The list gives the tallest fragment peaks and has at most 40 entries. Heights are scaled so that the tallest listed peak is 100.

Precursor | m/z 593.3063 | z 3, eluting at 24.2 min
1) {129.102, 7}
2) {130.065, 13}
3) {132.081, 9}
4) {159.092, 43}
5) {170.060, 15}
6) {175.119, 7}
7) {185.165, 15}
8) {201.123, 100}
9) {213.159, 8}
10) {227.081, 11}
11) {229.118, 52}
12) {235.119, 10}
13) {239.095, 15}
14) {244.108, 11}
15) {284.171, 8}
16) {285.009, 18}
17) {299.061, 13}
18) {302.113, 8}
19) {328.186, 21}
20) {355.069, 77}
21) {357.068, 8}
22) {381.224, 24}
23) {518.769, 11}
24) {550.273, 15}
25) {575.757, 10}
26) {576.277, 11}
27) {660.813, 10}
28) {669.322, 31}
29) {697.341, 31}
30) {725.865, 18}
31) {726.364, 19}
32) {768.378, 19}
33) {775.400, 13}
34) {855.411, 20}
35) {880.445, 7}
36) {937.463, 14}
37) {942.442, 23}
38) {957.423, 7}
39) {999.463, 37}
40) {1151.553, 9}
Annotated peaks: 129.102 -> y(1)-H2O, 159.092 -> imm(W), 185.165 -> internal IV-CO, 201.123 -> a(2), 213.159 -> internal IV, 229.118 -> b(2), 235.119 -> internal PH, 284.171 -> y(2), 302.113 -> internal WD, 328.186 -> b(3), 381.224 -> y(3), 518.769 -> y(9)^2+, 576.277 -> y(10)^2+, 660.813 -> y(11)-NH3^2+, 669.322 -> y(11)^2+, 725.865 -> y(12)^2+, 726.364 -> y(12)^2+ isotope, 775.400 -> y(13)^2+, 880.445 -> y(7), 937.463 -> y(8), 1151.553 -> y(10)
Sequence: DIVIWDVGHQAYPHK
How sure: 99%
Molecular formula: C83H120N22O22
Backbone bonds with an ion: 9 of 14
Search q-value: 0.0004
Protein match: 1-deoxy-D-xylulose-5-phosphate synthase (dxs, B8GXC4)
Residues: 69-83
Taxon: Caulobacter vibrioides
Measured neutral mass: 1776.897 Da
Probably mixed in: WGSSAFNNFR (2+), giving 175.119 -> y(1), 244.108 -> b(2), 550.273 -> y(4), 697.341 -> y(5), 768.378 -> y(6), 855.411 -> y(7), 942.442 -> y(8), 999.463 -> y(9)

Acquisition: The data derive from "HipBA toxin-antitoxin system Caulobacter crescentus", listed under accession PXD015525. The sample was prepared from Caulobacter vibrioides NA1000. Cells lysed by pressure disruption, TCA/acetone protein precipitation, Lys-C/trypsin digestion, SCX fractionation, Fe-IMAC phosphopeptide enrichment; nano-LC C18 reversed phase, Q Exactive data-dependent MS/MS, positive mode. Recorded for this sample: strain: NA1000; material: cells; genotype: wild type; time: exponential phase; medium: PYE; extract: SCX fraction, IMAC phosphopeptide enrichment. Protease used: trypsin. Fragmentation by HCD; spectra measured on Q Exactive.